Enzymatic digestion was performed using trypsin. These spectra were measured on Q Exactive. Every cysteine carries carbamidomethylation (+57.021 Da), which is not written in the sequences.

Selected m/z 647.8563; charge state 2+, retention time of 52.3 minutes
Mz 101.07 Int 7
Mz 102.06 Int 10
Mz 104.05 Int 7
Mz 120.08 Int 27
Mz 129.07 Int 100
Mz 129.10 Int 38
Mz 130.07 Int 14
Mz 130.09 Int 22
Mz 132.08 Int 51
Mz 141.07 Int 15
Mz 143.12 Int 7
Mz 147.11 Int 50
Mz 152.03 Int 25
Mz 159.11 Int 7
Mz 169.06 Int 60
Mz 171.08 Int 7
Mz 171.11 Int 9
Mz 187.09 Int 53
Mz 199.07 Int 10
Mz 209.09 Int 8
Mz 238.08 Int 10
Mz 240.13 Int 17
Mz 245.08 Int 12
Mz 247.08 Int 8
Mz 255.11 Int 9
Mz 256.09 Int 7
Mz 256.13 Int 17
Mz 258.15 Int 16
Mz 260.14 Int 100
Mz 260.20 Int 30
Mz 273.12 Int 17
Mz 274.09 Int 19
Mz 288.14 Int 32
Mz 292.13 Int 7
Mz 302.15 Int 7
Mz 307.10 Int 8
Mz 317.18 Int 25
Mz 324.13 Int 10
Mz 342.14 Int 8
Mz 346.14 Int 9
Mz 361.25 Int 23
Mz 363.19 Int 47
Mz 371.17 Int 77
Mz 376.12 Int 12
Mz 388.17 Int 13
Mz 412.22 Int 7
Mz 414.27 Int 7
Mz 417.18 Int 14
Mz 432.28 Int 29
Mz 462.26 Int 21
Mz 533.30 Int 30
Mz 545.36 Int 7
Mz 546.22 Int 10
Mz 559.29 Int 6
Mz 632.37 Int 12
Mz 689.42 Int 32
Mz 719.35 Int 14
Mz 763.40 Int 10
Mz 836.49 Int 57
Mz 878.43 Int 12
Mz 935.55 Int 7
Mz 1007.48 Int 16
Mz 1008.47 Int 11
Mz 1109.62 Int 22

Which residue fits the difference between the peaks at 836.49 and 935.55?
The distance between the peaks is 99.06, which fits the residue mass of valine (V), 99.07.

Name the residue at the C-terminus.
That is lysine (K).

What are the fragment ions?
147.11,y1
260.20,y2
361.25,y3
432.28,y4
545.36,y5
689.42,y7
836.49,y8
935.55,y9
1109.62,y11
273.12,b3
129.10,y1-H2O
130.09,y1-NH3
414.27,y4-H2O
169.06,b2-NH3
255.11,b3-H2O
256.09,b3-NH3
342.14,b4-H2O
240.13,internal-GSI-H2O
258.15,internal-GSI
292.13,internal-FGS
101.07,Imm-Q
120.08,Imm-F

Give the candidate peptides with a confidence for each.
GQSSVFGSIATLK, 99%
Probably co-isolated: TWEDMVAVSEK (2+), giving b2 288.14, y3 363.19, y4 462.26, y5 533.30, y7 763.40, y8 878.43, y9 1007.48